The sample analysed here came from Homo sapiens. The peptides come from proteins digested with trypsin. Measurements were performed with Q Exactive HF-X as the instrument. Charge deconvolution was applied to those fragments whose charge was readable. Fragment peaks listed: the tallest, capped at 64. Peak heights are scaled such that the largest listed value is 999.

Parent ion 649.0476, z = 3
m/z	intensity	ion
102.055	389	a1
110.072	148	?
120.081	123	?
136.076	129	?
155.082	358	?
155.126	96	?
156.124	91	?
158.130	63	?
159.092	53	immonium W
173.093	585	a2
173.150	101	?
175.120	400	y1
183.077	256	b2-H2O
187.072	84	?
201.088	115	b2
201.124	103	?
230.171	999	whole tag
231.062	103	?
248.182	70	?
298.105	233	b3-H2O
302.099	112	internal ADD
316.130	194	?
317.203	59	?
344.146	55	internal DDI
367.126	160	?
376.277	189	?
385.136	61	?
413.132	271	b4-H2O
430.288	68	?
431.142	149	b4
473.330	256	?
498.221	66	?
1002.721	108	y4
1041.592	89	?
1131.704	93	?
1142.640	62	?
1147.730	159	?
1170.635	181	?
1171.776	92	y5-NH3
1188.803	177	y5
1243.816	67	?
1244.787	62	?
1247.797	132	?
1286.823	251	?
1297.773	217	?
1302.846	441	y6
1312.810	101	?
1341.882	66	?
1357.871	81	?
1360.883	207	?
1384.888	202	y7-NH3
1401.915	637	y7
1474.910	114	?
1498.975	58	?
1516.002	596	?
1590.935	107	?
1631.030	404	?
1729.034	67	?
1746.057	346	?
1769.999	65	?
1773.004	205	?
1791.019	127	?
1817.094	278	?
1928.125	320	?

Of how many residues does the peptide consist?
12 residues in total.

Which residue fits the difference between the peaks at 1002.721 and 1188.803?
The gap is 186.082, which matches tryptophan (W), residue mass 186.079.

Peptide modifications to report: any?
Yes. On the peptide: a TMT 6/10/11-plex tag on K10 and a TMT 6/10/11-plex tag on K11.

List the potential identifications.
EADDIVNWLK[TMT6plex]K[TMT6plex]R, probability 99%

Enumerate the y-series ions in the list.
y1, y4, y5, y6 and y7.

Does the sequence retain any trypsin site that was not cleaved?
After K10 and K11; 2 in total.